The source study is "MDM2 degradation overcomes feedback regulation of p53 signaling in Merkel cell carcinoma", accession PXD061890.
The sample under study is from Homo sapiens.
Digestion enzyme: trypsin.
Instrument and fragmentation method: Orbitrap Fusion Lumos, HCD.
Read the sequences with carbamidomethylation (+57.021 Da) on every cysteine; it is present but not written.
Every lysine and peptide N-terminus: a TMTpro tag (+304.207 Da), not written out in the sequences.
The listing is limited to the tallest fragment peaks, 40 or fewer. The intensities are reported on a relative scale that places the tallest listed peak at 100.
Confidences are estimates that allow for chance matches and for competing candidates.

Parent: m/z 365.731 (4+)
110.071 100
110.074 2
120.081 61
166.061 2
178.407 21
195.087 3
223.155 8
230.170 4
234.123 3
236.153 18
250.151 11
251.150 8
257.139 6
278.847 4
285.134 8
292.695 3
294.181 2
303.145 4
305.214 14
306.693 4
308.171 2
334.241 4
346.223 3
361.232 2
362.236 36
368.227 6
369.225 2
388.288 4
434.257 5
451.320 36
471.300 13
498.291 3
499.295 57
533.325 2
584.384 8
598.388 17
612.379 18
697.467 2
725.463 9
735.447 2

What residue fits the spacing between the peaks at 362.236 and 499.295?
With a residue mass of 137.059, histidine (H) matches the gap of 137.059.

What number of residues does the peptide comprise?
Residue count: 7.

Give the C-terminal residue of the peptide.
It is lysine (K).

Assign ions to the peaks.
451.32 → y1
598.39 → y2
735.45 → y3
368.23 → y3^2
362.24 → b1
499.30 → b2
250.15 → b2^2
612.38 → b3
306.69 → b3^2
725.46 → b4
334.24 → a1
471.30 → a2
584.38 → a3
697.47 → a4
361.23 → prec-H2O^4
223.16 → internal HI-CO
251.15 → internal HI
257.14 → internal HF-CO
285.13 → internal HF
110.07 → immonium H
120.08 → immonium F
305.21 → intact tag

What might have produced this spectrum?
GHIIHFK
Reliability: secure, 99%
Close rivals: none